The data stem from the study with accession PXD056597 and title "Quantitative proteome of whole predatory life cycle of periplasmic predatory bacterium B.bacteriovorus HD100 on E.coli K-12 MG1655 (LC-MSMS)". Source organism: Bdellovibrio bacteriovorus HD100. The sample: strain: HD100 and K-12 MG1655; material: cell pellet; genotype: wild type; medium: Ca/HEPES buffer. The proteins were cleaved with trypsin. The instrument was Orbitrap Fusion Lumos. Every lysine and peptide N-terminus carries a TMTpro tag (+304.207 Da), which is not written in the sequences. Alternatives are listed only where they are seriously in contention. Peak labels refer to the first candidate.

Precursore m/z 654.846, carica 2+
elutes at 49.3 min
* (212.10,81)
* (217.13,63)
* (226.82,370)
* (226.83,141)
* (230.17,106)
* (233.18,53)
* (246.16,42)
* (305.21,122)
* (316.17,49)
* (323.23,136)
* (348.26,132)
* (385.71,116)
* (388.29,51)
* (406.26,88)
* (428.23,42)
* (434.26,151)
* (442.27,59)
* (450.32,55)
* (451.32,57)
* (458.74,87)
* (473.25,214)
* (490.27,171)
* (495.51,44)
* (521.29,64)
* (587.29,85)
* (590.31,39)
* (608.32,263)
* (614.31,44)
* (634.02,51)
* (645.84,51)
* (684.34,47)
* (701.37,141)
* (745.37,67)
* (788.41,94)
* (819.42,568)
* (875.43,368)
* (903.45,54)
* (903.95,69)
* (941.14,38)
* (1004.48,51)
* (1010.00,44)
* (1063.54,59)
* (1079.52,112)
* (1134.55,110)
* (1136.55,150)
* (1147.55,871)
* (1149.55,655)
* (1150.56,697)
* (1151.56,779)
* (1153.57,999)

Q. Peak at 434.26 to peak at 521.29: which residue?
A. That is a gap of 87.03, so it matches serine (S) (residue mass 87.03).

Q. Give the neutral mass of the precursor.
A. 1307.677 Da, the result of (m/z minus 1.00728) times 2.

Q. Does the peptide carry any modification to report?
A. Modifications to report: none.

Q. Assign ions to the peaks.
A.
m/z 246.16: y2 +AR
m/z 490.27: y4 +PF
m/z 701.37: y6 +PN
m/z 788.41: y7 +S
m/z 875.43: y8 +S
m/z 434.26: b1 +E
m/z 521.29: b2 +S
m/z 608.32: b3 +S
m/z 819.42: b5 +PN
m/z 1063.54: b7 +PF
m/z 473.25: y4-NH3
m/z 587.29: y5-NH3
m/z 684.34: y6-NH3
m/z 590.31: b3-H2O
m/z 406.26: a1
m/z 645.84: prec-H2O²⁺
m/z 316.17: internal-PFA
m/z 305.21: tag ion

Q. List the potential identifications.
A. ESSPNPFAR
Posterior probability: 99%

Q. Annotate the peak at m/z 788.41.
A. The peak at m/z 788.41 is y7: the last 7 residues (SPNPFAR), charge 1+.